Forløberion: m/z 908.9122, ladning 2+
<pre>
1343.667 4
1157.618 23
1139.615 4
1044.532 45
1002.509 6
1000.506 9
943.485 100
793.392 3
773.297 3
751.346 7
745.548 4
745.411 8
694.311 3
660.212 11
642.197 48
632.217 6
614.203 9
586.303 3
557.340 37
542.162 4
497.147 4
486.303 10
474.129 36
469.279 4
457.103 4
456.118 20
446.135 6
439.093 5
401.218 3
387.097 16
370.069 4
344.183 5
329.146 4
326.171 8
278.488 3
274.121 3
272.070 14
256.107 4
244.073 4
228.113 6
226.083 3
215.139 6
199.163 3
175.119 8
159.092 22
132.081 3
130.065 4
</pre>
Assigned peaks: y_1+ 175.119; y_4+ 486.303; y_5+ 557.340; y_9+ 943.485; y_10+ 1044.532; y_11+ 1157.618; b_2+ 272.070; b_3+ 387.097; b_4+ 474.129; b_5+ 660.212; b_6+ 773.297; y_4-NH3+ 469.279; y_11-H2O+ 1139.615; b_3-NH3+ 370.069; b_4-H2O+ 456.118; b_4-NH3+ 457.103; b_5-H2O+ 642.197; a_2+ 244.073; a_4+ 446.135; a_5+ 632.217; internal-LT 215.139; internal-SW-H2O 256.107; internal-SW 274.121; internal-WLT 401.218; W immonium 159.092
Candidate: C(cam)Q(-nh3)DSWLTPSSDAPTIR
Estimated confidence: 0.75
Other possibilities: something else (confidence 0.25)

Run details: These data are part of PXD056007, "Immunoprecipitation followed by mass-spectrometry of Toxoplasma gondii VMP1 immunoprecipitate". Sample source (organism): Toxoplasma gondii RH. Enzyme: trypsin. Instrument = Q Exactive HF; fragmentation = HCD.